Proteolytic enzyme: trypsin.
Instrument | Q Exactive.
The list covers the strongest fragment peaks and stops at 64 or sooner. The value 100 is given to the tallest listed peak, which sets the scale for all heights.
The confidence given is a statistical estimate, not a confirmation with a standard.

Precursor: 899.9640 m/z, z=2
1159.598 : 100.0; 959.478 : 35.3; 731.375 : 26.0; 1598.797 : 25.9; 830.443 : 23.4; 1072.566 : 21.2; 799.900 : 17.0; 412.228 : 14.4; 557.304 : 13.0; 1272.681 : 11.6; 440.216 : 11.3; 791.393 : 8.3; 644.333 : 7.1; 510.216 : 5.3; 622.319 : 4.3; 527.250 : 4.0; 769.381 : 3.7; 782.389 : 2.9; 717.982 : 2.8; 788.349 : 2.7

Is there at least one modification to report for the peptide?
No, nothing to report.

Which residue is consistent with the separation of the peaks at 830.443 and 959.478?
For a gap of 129.035, the match is glutamate (E), with residue mass 129.043.

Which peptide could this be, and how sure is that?
SIPDNISLEVSSPGVER [high]

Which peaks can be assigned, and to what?
int IPDN 440.216, b5-NH3 510.216, b5 527.250, y5 557.304, b6-H2O 622.319, y6 644.333, y7 731.375, y15-NH3^2+ 791.393, y15^2+ 799.900, y8 830.443, y9 959.478, y10 1072.566, y11 1159.598, y12 1272.681, y15 1598.797

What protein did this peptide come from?
(thale cress) hypothetical protein (AT9943_LOCUS5713, A0A7G2E7V6), residues 1435 to 1451; number of other genes with the same peptide: 3.